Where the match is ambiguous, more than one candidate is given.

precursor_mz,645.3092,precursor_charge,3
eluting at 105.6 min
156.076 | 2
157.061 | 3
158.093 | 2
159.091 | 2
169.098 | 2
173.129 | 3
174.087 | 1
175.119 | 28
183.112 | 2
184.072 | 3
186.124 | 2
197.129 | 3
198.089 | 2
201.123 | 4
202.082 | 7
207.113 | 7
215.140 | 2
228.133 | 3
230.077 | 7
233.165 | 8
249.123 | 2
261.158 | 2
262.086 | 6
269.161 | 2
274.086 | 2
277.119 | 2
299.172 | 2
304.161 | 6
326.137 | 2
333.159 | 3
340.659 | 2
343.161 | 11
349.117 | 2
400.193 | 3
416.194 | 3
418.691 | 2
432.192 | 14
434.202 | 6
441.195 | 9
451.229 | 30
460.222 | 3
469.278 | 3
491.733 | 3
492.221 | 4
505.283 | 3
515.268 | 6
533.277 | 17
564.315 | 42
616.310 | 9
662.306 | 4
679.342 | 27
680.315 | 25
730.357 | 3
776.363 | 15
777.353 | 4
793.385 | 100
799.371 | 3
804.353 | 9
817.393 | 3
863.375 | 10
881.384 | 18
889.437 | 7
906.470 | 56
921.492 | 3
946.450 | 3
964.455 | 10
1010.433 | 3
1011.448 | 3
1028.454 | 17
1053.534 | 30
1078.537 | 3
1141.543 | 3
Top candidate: KGM(ox)SIM(ox)NSFINDIFER, probability 0.99
Modified residues: oxidation on M3 and oxidation on M6
Precursor mass error: -0.8 ppm
Bonds covered: 12 of 15
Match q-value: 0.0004
Observed mass: 1932.906 Da
Order not fixed by the main ion series: K1-G2, S4-I5, N7-S8
Labelled peaks: 158.09 y1-NH3, 169.10 b2-NH3, 173.13 int SI-CO, 174.09 int NS-CO, 175.12 y1, 183.11 int SI-H2O, 184.07 int NS-H2O, 186.12 b2, 201.12 int SI, 202.08 int NS, 228.13 int IN, 230.08 int ND, 233.17 int FI-CO, 249.12 int FE-CO, 261.16 int FI, 262.09 int M(ox)N, 269.16 b3-CH4SO, 277.12 int FE, 304.16 y2, 333.16 b3, 340.66 b6 2+, 343.16 int IND, 349.12 int M(ox)NS, 432.19 b8-H2O 2+, 434.20 y3-NH3, 441.20 b8 2+, 451.23 y3, 469.28 b5-CH4SO, 505.28 a5, 515.27 b5-H2O, 533.28 b5, 564.32 y4, 616.31 b6-CH4SO, 662.31 b6-H2O, 679.34 y5, 680.32 b6, 730.36 b7-CH4SO, 776.36 y6-NH3, 793.39 y6, 817.39 b8-CH4SO, 863.38 b8-H2O, 881.38 b8, 889.44 y7-NH3, 906.47 y7, 964.46 b9-CH4SO, 1028.45 b9, 1053.53 y8, 1141.54 b10

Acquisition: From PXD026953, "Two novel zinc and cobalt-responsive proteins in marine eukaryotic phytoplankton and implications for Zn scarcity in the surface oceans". The sample: organism: Thalassiosira pseudonana; strain: CCMP1335; material: whole cells; treatment: cobalt added (no zinc); time: log phase; medium: EDTA-buffered trace metal seawater medium. The peptides come from proteins digested with trypsin. The mass spectrometer used for acquisition was Q Exactive.